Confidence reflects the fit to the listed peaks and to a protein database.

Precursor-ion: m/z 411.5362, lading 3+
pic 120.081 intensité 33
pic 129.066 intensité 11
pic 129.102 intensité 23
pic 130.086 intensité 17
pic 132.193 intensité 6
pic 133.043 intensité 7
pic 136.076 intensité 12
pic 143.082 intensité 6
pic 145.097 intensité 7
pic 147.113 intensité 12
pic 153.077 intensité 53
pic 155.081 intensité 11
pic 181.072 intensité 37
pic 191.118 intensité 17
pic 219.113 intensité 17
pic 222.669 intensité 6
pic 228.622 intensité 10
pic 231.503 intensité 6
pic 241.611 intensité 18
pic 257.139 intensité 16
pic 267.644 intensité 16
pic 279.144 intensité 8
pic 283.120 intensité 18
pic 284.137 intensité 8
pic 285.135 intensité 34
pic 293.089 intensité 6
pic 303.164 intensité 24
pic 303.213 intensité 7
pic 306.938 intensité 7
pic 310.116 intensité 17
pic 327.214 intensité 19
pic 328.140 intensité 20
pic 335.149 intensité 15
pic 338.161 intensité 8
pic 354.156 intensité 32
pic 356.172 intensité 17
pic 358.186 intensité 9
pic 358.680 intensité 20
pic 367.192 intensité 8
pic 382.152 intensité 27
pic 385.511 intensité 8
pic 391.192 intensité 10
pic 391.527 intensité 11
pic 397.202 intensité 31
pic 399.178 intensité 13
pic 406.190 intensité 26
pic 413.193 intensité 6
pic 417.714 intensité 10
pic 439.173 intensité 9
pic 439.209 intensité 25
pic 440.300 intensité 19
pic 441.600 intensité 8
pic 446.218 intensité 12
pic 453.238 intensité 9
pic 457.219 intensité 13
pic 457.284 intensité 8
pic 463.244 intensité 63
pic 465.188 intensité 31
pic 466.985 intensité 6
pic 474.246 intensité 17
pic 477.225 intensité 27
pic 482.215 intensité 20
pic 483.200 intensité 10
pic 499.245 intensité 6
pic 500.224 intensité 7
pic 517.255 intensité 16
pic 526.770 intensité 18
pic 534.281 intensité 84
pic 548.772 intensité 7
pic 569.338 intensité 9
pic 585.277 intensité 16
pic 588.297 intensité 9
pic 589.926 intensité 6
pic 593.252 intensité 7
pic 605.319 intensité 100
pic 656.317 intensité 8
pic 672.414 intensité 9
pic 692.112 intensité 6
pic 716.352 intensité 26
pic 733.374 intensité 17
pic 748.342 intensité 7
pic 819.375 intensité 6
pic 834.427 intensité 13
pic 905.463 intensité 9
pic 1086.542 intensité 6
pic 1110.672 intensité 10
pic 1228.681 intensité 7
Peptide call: [Carbamyl]-HFATQAAC[Carbamidomethyl]RK [probable, 90%]
Modified residues: carbamylation on the N-terminus and carbamidomethylation on C8
Chemical formula: C51H81N19O15S
Bond coverage: 9 of 9
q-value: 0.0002
Protein's organism: Trichoplusia ni
Precursor neutral mass: 1231.587 Da
Residues whose order the peaks leave open: none
Explained peaks: 120.081 -> imm. F | 129.102 -> y_1-18 | 130.086 -> y_1-17 | 133.043 -> imm. C(cam) | 143.082 -> AA internal | 147.113 -> y_1 | 153.077 -> a_1 | 181.072 -> b_1 | 191.118 -> FA-28 internal | 219.113 -> FA internal | 241.611 -> b_4-18^2 | 267.644 -> y_4^2 | 303.164 -> y_5^2 | 303.213 -> y_2 | 328.140 -> b_2 | 358.680 -> y_6-17^2 | 367.192 -> y_6^2 | 399.178 -> b_3 | 417.714 -> y_7^2 | 446.218 -> y_3-17 | 453.238 -> y_8^2 | 463.244 -> y_3 | 482.215 -> b_4-18 | 500.224 -> b_4 | 517.255 -> y_4-17 | 526.770 -> y_9^2 | 534.281 -> y_4 | 588.297 -> y_5-17 | 605.319 -> y_5 | 716.352 -> y_6-17 | 733.374 -> y_6 | 834.427 -> y_7 | 905.463 -> y_8

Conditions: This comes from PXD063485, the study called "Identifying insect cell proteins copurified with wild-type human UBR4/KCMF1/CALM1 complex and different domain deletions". Biological source: Trichoplusia ni. Experimental condition: strain: High Five cells; material: purified recombinant human UBR4/KCMF1/CALM1 complex with copurified insect proteins; extract: HisTrap affinity and size-exclusion purification. Proteins were digested with trypsin. The fragmentation method was HCD, and the measurements were made on Orbitrap Exploris 480.